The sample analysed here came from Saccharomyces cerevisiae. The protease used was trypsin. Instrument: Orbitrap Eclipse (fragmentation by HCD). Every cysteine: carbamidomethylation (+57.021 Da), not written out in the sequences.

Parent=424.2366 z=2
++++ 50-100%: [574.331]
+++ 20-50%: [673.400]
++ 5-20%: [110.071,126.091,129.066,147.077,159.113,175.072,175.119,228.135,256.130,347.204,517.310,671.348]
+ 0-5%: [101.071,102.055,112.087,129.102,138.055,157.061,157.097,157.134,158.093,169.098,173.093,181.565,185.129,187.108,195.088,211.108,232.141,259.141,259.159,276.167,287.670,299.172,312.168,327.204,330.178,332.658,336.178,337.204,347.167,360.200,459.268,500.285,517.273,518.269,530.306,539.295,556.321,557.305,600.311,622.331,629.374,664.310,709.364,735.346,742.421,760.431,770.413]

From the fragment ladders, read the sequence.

Taking the precursor at m/z 424.2366 with its charge of 2+, we get a neutral mass of 846.459 Da.

For the y series, read from the C-terminus and start from water plus a proton (19.018):
y1 175.119: +156.101 = R
y2 276.167: +101.048 = T
y3 347.204: +71.037 = A
y? 517.310: +170.106 = a gap that may be A + V, or G + L/I (this step gives no order)
y? 574.331: +57.021 = G
y? 673.400: +99.069 = V
y? 760.431: +87.031 = S
Final y -> MH+: 87.03 = S

Reading, N- to C-terminus: SSVG[gap 170.106]ATR (unresolved stretches are given as masses).

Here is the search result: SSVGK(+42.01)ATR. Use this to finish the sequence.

- K(+42.01): calculated 170.106, observed 170.106
Its calculated mass is 846.456 Da, and the precursor gives 846.459.

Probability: 0.99
Identified fragments: 112.087 = imm. R-NH3, 126.091 = imm. K(ac)-NH3, 129.102 = internal VG-CO, 147.077 = a2, 157.061 = b2-H2O, 157.097 = internal VG, 158.093 = y1-NH3, 159.113 = internal SV-CO, 169.098 = internal SV-H2O, 173.093 = internal AT, 175.072 = b2, 175.119 = y1, 187.108 = internal SV, 228.135 = internal GK(+42.01), 256.130 = b3-H2O, 259.141 = y2-NH3, 259.159 = y4++, 276.167 = y2, 287.670 = y5++, 299.172 = internal GK(+42.01)A, 327.204 = internal VGK(+42.01), 330.178 = y3-NH3, 337.204 = y6++, 347.204 = y3, 500.285 = y4-NH3, 517.310 = y4, 556.321 = y5-H2O, 557.305 = y5-NH3, 574.331 = y5, 673.400 = y6, 742.421 = y7-H2O, 760.431 = y7